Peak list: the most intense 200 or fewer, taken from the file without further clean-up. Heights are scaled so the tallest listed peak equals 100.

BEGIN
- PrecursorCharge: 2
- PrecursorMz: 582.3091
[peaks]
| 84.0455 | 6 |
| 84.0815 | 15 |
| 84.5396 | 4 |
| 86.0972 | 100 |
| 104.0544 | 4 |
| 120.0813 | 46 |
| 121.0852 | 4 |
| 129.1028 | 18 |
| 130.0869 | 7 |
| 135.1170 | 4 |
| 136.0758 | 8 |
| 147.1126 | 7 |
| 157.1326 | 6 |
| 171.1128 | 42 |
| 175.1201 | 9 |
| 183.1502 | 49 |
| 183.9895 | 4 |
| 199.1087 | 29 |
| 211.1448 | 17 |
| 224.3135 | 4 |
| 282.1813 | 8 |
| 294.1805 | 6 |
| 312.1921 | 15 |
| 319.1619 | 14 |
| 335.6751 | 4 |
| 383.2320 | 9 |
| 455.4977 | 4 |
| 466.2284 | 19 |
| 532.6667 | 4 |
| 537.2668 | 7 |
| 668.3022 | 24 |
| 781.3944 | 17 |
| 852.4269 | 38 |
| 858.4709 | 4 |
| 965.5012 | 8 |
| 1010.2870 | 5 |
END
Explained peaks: y1 = 147.1126, y3 = 319.1619, y4 = 466.2284, y5 = 537.2668, y6 = 668.3022, y7 = 781.3944, y8 = 852.4269, y9 = 965.5012, b2 = 199.1087, b3 = 312.1921, b4 = 383.2320, y1-H2O = 129.1028, y1-NH3 = 130.0869, b3-H2O = 294.1805, a2 = 171.1128, int. PL-CO = 183.1502, int. PL = 211.1448, int. PLA = 282.1813, imm. K-NH3 = 84.0815, imm. L/I = 86.0972, imm. M = 104.0544, imm. F = 120.0813, imm. F isotope = 121.0852
Potential peptides:
  TPLALMAFGDK (prob. 0.99)
PTMs: none; Calculated mass: 1162.6056 Da; Explained intensity: 89%; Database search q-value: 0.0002; Order taken from the database: T1-P2, G9-D10

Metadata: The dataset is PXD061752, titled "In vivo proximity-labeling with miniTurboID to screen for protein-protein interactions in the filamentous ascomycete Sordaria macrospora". Source species: Sordaria macrospora. Digestion was done with trypsin. Analysis was carried out on Q Exactive HF. These are deconvoluted peaks, so an ion of higher charge, the precursor included, can appear at its 1+ m/z.